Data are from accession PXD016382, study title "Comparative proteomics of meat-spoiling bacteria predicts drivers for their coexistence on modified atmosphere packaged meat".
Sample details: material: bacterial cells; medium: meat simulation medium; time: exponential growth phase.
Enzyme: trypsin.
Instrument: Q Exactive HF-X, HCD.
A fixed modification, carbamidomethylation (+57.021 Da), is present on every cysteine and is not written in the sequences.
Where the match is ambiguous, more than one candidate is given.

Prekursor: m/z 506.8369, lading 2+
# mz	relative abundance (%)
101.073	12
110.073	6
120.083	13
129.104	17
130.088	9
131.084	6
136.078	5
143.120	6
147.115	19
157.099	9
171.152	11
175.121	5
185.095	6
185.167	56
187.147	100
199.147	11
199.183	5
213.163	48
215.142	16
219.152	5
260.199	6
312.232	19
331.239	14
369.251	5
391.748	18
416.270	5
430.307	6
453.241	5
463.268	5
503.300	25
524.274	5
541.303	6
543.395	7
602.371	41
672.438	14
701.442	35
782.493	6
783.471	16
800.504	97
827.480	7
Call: VIVVVSAIGR
Certainty: 99%
Other candidates: none
Elemental formula: C46H85N13O12
Precursor mass error: +15.0 ppm
Share of listed intensity explained: 51%
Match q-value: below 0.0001
Precursor neutral mass: 1011.659 Da
Order taken from the database: V1-I2, A7-G9
Annotated peaks: y1 at 175.121 | y4 at 416.270 | y5 at 503.300 | y6 at 602.371 | y7 at 701.442 | y8 at 800.504 | b2 at 213.163 | b3 at 312.232 | y8-H2O at 782.493 | a2 at 185.167 | internal VV-CO at 171.152 | internal VV at 199.147
Probably co-isolated: TIQELVAIK, 2+, precursor 507.82. Ions: y1 at 147.115 | b2 at 215.142 | y2 at 260.199 | y3 at 331.239 | y4 at 430.307 | y5 at 543.395 | y6 at 672.438